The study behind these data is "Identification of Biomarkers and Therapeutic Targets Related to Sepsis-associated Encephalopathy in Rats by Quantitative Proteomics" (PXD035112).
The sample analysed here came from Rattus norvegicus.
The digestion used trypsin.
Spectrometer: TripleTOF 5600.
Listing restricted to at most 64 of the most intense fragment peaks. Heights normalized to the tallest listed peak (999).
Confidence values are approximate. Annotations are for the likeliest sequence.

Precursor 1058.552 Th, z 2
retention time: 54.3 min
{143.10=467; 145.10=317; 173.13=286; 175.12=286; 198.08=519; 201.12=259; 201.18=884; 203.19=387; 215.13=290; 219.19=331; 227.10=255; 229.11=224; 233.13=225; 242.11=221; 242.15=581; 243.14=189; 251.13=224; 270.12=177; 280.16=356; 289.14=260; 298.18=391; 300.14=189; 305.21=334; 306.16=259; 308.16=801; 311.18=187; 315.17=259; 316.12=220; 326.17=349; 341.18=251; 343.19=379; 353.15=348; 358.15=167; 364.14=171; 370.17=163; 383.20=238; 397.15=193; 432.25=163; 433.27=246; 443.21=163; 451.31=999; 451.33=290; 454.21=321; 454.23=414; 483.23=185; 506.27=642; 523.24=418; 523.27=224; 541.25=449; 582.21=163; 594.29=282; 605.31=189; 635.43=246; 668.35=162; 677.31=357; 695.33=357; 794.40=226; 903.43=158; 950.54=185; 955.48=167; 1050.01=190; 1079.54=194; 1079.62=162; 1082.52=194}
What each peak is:
- 175.12: y(1)
- 306.16: y(2)
- 506.27: y(4)
- 1082.52: y(9)
- 433.27: b(1)
- 605.31: b(3)
- 289.14: y(2)-NH3
- 903.43: b(6)-H2O
- 1050.01: precursor-NH3²⁺
- 305.21: whole tag
Suggested sequence: [iTRAQ8plex]-QGDTNTITNVFDTVMR [90%]
Modifications: an iTRAQ 8-plex tag on the N-terminus
Formula: C82[13C]7H146N25[15N]O31S
Bonds covered: 6 of 15
Measured neutral mass: 2115.089 Da